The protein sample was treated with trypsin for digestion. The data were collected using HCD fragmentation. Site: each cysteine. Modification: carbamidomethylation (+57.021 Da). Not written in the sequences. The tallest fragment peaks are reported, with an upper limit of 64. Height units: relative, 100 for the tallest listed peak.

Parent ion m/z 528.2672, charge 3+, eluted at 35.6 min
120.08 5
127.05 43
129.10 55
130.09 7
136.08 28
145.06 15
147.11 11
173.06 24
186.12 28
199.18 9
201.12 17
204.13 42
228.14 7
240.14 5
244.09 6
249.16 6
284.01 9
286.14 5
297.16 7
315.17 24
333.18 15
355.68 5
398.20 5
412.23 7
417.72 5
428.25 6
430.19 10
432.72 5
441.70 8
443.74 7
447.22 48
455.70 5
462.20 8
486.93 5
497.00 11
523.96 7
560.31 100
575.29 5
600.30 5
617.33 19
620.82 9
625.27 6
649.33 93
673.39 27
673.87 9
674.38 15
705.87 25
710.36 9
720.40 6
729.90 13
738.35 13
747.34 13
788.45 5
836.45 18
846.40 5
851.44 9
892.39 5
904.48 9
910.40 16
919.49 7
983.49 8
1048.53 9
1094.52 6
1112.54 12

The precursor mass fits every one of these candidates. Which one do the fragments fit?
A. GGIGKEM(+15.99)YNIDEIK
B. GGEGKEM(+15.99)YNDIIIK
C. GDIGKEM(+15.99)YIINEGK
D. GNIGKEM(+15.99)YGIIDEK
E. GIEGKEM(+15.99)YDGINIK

Choose C, GDIGKEM(+15.99)YIINEGK.

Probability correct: 99%
Peak identities:
129.10,y1-H2O
130.09,y1-NH3
136.08,Y immonium
145.06,a2
147.11,y1
173.06,b2
186.12,y2-H2O
204.13,y2
228.14,internal-IN
244.09,internal-NE
286.14,b3
315.17,y3-H2O
333.18,y3
428.25,internal-IGKE
430.19,y4-NH3
447.22,y4
455.70,b8²⁺
462.20,internal-GKEM(+15.99)
560.31,y5
600.30,b6
617.33,y11-CH4SO²⁺
620.82,y10²⁺
649.33,y11²⁺
673.39,y6
673.87,y12-CH4SO²⁺
705.87,y12²⁺
747.34,b7
836.45,y7
846.40,b8-CH4SO
892.39,b8-H2O
910.40,b8
919.49,y8-CH4SO
983.49,y8
1048.53,y9-CH4SO
1094.52,y9-H2O
1112.54,y9